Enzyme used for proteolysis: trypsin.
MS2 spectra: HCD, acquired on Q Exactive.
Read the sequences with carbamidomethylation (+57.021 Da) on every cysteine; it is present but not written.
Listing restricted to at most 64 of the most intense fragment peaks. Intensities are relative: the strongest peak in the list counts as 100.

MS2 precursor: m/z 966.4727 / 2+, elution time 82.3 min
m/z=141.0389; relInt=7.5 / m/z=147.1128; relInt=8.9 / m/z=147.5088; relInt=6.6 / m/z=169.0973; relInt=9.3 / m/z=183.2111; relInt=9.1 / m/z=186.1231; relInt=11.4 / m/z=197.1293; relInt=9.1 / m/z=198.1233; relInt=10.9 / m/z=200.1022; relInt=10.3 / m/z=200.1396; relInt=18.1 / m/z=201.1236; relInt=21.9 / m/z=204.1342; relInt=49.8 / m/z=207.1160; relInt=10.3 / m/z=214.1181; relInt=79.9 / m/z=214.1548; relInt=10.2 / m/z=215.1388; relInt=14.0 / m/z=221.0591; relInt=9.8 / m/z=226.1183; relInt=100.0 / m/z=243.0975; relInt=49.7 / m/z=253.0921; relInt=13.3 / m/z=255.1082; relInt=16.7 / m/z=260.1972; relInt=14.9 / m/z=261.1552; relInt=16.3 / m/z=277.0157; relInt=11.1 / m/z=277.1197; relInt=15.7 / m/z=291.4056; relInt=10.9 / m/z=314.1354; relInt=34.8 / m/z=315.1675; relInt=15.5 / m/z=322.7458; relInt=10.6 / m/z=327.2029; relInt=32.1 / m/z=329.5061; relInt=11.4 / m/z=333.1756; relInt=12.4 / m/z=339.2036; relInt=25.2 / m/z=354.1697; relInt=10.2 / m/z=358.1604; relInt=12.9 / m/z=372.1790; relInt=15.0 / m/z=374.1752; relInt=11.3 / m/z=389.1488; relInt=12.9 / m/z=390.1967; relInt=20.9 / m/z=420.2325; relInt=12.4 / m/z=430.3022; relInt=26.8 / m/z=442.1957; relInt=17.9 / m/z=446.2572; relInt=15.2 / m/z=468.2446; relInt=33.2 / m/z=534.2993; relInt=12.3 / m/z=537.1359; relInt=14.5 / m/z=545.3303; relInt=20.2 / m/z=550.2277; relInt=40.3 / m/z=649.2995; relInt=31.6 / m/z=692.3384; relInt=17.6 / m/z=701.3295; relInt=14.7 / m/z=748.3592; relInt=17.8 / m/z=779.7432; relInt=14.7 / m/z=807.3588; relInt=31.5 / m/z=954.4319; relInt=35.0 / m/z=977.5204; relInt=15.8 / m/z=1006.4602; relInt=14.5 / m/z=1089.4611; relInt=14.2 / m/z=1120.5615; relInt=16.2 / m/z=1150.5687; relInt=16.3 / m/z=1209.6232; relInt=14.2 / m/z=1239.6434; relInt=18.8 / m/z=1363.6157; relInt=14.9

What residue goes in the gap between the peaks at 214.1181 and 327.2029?
That is a gap of 113.0848, so it matches leucine or isoleucine (L/I) (residue mass 113.0841).

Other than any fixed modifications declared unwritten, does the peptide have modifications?
None to report.

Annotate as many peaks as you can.
y1 = 147.1128, a2 = 186.1231, y2 = 204.1342, b2 = 214.1181, y3 = 261.1552, b3 = 327.2029, internal LED = 358.1604, internal ELE = 372.1790, internal VCE = 389.1488, y4 = 390.1967, y5 = 550.2277, y6 = 649.2995, y7 = 748.3592, y9 = 1006.4602, y12 = 1363.6157

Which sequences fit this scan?
VNLLEDELEEVVCEGGK
ID confidence: 0.90

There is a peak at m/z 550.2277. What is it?
m/z 550.2277 is assigned as y5, that is, the last 5 residues (CEGGK), charge 1+.

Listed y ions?
y1, y2, y3, y4, y5, y6, y7, y9 and y12.

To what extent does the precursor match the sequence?
The calculated m/z is 966.4670, so the error is +5.9 ppm.